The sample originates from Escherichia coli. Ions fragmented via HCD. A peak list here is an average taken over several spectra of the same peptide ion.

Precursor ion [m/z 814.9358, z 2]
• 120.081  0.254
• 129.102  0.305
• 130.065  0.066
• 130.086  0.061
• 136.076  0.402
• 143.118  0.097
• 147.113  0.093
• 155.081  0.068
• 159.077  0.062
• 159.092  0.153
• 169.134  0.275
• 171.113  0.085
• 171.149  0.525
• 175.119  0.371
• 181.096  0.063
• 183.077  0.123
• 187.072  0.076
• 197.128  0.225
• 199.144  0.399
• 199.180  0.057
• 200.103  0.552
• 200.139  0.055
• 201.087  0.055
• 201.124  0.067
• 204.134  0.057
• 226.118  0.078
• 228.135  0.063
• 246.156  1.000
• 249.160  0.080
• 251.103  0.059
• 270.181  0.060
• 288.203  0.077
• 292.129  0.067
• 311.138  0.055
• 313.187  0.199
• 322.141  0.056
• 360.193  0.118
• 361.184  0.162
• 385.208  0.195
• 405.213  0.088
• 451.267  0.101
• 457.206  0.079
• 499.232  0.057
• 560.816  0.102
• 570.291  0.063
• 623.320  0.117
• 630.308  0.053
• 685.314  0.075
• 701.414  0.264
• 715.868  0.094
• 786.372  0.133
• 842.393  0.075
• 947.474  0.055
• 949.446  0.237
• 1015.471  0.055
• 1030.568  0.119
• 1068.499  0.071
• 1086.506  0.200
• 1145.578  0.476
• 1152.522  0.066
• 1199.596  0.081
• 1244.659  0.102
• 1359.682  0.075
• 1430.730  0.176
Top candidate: VVADVDTLDHLYLR 99%
Formula: C73H117N19O23
Theoretical neutral mass: 1627.8570 Da
Intensity explained: 30%
Protein: Glutathione/L-cysteine transport system ATP-binding/permease protein CydC (cydC, P23886)
Residues: 123-136
Order not fixed by the main ion series: V5-D6, T7-D9, H10-L11
Peak labels:
• 120.081  0.254 [?]
• 129.102  0.305 [?]
• 130.065  0.066 [?]
• 130.086  0.061 [?]
• 136.076  0.402 [Imm-Y]
• 143.118  0.097 [?]
• 147.113  0.093 [?]
• 155.081  0.068 [?]
• 159.077  0.062 [?]
• 159.092  0.153 [?]
• 169.134  0.275 [?]
• 171.113  0.085 [?]
• 171.149  0.525 [a2]
• 175.119  0.371 [y1]
• 181.096  0.063 [?]
• 183.077  0.123 [?]
• 187.072  0.076 [?]
• 197.128  0.225 [?]
• 199.144  0.399 [b2]
• 199.180  0.057 [?]
• 200.103  0.552 [?]
• 200.139  0.055 [?]
• 201.087  0.055 [?]
• 201.124  0.067 [?]
• 204.134  0.057 [?]
• 226.118  0.078 [?]
• 228.135  0.063 [?]
• 246.156  1.000 [?]
• 249.160  0.080 [?]
• 251.103  0.059 [?]
• 270.181  0.060 [b3]
• 288.203  0.077 [y2]
• 292.129  0.067 [?]
• 311.138  0.055 [?]
• 313.187  0.199 [?]
• 322.141  0.056 [?]
• 360.193  0.118 [?]
• 361.184  0.162 [?]
• 385.208  0.195 [b4]
• 405.213  0.088 [?]
• 451.267  0.101 [y3]
• 457.206  0.079 [?]
• 499.232  0.057 [?]
• 560.816  0.102 [?]
• 570.291  0.063 [?]
• 623.320  0.117 [?]
• 630.308  0.053 [?]
• 685.314  0.075 [?]
• 701.414  0.264 [y5]
• 715.868  0.094 [y12++]
• 786.372  0.133 [?]
• 842.393  0.075 [?]
• 947.474  0.055 [?]
• 949.446  0.237 [?]
• 1015.471  0.055 [?]
• 1030.568  0.119 [y8]
• 1068.499  0.071 [?]
• 1086.506  0.200 [?]
• 1145.578  0.476 [?]
• 1152.522  0.066 [?]
• 1199.596  0.081 [?]
• 1244.659  0.102 [y10]
• 1359.682  0.075 [y11]
• 1430.730  0.176 [y12]